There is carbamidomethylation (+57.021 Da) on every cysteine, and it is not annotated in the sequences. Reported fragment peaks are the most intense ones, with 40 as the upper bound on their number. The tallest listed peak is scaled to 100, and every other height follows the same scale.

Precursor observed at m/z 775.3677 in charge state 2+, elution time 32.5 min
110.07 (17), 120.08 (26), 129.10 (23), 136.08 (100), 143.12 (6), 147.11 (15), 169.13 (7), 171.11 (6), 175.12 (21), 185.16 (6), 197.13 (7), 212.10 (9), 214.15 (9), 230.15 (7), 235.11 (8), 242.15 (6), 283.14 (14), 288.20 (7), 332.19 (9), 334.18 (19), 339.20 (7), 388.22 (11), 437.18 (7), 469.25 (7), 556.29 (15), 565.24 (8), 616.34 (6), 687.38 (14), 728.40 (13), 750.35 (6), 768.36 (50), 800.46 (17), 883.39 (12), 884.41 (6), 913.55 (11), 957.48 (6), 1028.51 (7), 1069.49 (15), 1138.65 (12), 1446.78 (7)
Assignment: LGYFSVDPDSHQGK, 99%
Modifications: none
Chemical formula: C69H100N18O23
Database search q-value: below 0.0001
Measured neutral mass: 1548.721 Da
Annotation: 147.11: y1 +K | 332.19: y3 +QG | 469.25: y4 +H | 556.29: y5 +S | 768.36: y7 +PD | 883.39: y8 +D | 1069.49: y10 +SV | 171.11: b2 +LG | 334.18: b3 +Y | 129.10: y1-H2O | 750.35: y7-H2O | 143.12: a2 | 235.11: internal FS | 437.18: internal PDSH | 565.24: internal PDSHQ | 110.07: H immonium | 120.08: F immonium | 136.08: Y immonium

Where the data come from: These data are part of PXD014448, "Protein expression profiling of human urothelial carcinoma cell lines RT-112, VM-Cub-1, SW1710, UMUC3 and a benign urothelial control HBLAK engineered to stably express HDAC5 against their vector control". The sample originates from Homo sapiens. The digest was prepared with trypsin. Instrument: Q Exactive (fragmentation by HCD).